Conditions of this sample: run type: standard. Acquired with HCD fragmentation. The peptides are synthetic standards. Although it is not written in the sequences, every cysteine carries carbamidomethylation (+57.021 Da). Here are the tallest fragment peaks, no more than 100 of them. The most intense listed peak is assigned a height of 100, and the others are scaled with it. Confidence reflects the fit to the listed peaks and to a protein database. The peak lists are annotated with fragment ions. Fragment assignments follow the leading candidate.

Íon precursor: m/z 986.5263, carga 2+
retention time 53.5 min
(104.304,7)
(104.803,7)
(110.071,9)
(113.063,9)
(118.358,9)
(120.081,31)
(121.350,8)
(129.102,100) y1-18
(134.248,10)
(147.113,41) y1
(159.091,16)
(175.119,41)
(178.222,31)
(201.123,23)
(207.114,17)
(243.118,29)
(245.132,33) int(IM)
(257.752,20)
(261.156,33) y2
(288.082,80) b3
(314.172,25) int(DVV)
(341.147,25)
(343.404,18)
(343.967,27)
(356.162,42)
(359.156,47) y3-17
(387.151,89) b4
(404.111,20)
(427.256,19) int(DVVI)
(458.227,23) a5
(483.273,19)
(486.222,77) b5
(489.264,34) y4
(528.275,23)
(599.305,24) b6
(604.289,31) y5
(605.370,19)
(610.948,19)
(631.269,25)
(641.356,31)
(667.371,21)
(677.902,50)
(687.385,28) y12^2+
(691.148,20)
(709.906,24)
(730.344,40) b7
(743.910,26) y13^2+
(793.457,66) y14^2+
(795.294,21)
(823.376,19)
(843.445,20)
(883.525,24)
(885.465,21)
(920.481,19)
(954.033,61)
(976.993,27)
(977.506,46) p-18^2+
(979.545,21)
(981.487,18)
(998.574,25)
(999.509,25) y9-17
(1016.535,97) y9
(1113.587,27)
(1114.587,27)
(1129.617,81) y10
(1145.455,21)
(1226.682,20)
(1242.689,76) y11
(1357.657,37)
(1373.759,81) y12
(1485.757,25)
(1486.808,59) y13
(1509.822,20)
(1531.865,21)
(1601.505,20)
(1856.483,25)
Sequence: GDDVVIMLLGNKIDLDNK
Certainty: very strong
Modified residues: none; Elemental formula: C85H146N22O29S; Backbone bonds with an ion: 11 of 17; Measured neutral mass: 1971.038 Da